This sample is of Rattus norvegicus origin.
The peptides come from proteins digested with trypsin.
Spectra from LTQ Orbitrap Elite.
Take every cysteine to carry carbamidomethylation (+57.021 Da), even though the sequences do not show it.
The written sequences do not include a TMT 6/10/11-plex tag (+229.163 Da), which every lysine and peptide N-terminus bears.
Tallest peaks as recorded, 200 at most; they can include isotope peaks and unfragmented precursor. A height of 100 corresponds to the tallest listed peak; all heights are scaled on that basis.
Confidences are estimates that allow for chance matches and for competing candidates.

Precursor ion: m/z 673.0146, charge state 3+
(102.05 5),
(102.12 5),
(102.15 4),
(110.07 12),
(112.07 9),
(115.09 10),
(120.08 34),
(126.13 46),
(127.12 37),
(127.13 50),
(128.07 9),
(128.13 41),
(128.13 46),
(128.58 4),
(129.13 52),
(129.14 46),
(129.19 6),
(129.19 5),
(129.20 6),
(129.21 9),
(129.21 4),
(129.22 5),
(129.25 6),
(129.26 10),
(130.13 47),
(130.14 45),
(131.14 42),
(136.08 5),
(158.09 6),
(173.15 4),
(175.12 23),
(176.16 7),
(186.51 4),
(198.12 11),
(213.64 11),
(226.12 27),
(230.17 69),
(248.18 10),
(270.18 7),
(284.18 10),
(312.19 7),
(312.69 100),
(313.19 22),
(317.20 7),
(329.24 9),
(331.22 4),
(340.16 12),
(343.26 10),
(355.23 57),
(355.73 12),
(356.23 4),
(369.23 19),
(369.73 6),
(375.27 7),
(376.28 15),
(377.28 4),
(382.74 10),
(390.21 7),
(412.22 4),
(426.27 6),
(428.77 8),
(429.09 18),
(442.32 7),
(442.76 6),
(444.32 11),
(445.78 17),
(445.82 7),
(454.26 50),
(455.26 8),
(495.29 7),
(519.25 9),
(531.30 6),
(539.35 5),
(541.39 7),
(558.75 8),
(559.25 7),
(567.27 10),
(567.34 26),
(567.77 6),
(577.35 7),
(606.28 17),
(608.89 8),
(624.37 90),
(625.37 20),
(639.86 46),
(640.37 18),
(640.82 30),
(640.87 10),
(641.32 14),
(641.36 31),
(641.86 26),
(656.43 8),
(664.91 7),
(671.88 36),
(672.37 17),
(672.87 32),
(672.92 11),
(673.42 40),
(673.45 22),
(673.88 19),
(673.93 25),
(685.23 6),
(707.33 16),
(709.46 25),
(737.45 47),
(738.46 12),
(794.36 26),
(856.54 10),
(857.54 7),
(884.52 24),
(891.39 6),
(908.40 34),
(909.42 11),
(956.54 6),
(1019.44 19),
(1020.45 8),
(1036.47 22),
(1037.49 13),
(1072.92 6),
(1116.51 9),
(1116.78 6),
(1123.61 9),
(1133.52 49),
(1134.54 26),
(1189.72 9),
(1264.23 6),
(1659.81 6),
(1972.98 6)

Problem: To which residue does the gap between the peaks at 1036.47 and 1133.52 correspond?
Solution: A gap of 97.05 fits proline (P), residue mass 97.05.

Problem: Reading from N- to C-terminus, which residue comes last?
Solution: R, that is, arginine.

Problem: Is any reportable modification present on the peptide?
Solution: Modifications to report: none.

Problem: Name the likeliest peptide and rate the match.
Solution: SHLGIFPQNSTSETNR
Reliability: 0.99

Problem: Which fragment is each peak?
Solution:
ion	m/z
imm E	102.05
imm H	110.07
imm F	120.08
tag reporter	126.13
tag reporter	127.12
tag reporter	127.13
tag reporter	128.13
tag reporter	128.13
tag reporter	129.13
tag reporter	129.14
tag reporter	130.13
tag reporter	130.14
tag reporter	131.14
y1-NH3	158.09
y1	175.12
internal-PQ-CO	198.12
internal-PQ	226.12
tag ion	230.17
b3 2+	284.18
b4 2+	312.69
b4 2+ iso1	313.19
b1	317.20
internal-PQN	340.16
b5 2+	369.23
b5 2+ iso1	369.73
y3	390.21
a2	426.27
b6 2+	442.76
b2	454.26
b2 iso1	455.26
y4	519.25
a3	539.35
y10-NH3 2+	558.75
y10-NH3 2+ iso1	559.25
y10 2+	567.27
b3	567.34
y10 2+ iso1	567.77
y5	606.28
b4	624.37
b4 iso1	625.37
y6	707.33
a5	709.46
b5	737.45
b5 iso1	738.46
y7	794.36
b6	884.52
y8	908.40
y9-NH3	1019.44
y9	1036.47
y10	1133.52